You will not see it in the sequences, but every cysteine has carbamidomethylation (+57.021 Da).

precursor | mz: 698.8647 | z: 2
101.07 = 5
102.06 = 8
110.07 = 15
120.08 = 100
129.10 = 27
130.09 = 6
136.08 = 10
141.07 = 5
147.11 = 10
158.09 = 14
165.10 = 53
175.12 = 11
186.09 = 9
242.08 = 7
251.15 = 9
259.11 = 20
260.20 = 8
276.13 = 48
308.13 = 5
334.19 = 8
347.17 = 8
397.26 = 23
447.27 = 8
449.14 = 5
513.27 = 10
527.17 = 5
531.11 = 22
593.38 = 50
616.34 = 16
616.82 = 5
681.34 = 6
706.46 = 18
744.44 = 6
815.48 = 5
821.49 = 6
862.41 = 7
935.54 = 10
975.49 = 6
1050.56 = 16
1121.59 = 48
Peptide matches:
1. FQADNDLPVHLK (99%)
Modifications: none
Chemical formula: C63H97N17O19
Backbone bonds with an ion: 8 of 11
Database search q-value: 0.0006
From protein: Cytochrome c oxidase subunit 7A1, mitochondrial (Cox7a1, P56392)
Residues: 33-44
Protein's organism: Mus musculus
Observed mass: 1395.715 Da
Peptide ends: one end was not made by the enzyme
Stretches of unproven order: F1-Q2, D4-N5, P8-V9
What each peak is:
101.07 Imm-Q
110.07 Imm-H
120.08 Imm-F
129.10 y1-18
130.09 y1-17
147.11 y1
251.15 internal-HL
259.11 b2-17
260.20 y2
276.13 b2
334.19 internal-PVH
347.17 b3
397.26 y3
447.27 internal-LPVH
593.38 y5
616.82 y11-17^2
706.46 y6
821.49 y7
1050.56 y9
1121.59 y10

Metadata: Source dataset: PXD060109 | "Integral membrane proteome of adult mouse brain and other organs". Species: Mus musculus. Sample conditions: genotype: wild type; material: skeletal muscle; extract: integral membrane fraction (carbonate-extracted); time: adult. The peptides result from digestion with trypsin.